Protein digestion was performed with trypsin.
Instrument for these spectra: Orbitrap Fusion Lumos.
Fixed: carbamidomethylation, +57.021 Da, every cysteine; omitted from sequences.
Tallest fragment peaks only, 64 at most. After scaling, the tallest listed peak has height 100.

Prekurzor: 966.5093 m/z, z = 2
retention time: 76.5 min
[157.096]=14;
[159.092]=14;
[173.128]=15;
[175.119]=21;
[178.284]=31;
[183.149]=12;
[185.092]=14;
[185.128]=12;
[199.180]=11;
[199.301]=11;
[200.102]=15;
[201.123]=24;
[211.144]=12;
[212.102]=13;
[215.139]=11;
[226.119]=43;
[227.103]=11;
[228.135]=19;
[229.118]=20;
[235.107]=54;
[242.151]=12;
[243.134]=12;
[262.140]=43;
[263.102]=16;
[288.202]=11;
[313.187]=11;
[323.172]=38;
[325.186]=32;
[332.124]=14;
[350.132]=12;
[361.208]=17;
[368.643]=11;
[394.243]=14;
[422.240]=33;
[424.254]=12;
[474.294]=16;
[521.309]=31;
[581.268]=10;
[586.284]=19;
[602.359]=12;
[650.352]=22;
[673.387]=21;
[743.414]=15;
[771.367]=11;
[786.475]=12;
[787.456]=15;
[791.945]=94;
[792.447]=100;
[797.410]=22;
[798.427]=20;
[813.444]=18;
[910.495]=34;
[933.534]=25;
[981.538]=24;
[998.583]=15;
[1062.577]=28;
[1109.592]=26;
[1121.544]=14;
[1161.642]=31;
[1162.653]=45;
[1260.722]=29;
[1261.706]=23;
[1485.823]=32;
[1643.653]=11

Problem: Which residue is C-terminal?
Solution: It is lysine (K).

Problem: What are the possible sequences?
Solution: DFSPPQVVEFLAQLVDK
Reliability: 99%

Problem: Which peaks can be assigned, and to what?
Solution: 792.447 [y14(2+) isotope]; 791.945 [y14(2+)]; 235.107 [a2]; 1162.653 [y10 isotope]; 262.140 [y2]; 323.172 [int(PPQ)]; 422.240 [int(PPQV)]; 325.186 [int(PQV)]; 1485.823 [y13]; 1161.642 [y10]; 521.309 [int(PPQVV)]; 1260.722 [y11]; 1062.577 [y9]; 933.534 [y8]; 650.352 [int(PPQVVE)]; 673.387 [y6]; 361.208 [y3]; 263.102 [b2]; 474.294 [y4]; 743.414 [y13(2+)]; 332.124 [b3-H2O]; 786.475 [y7]; 602.359 [y5]; 424.254 [int(PQVV)]; 350.132 [b3]; 771.367 [b7]; 313.187 [int(LAQ)]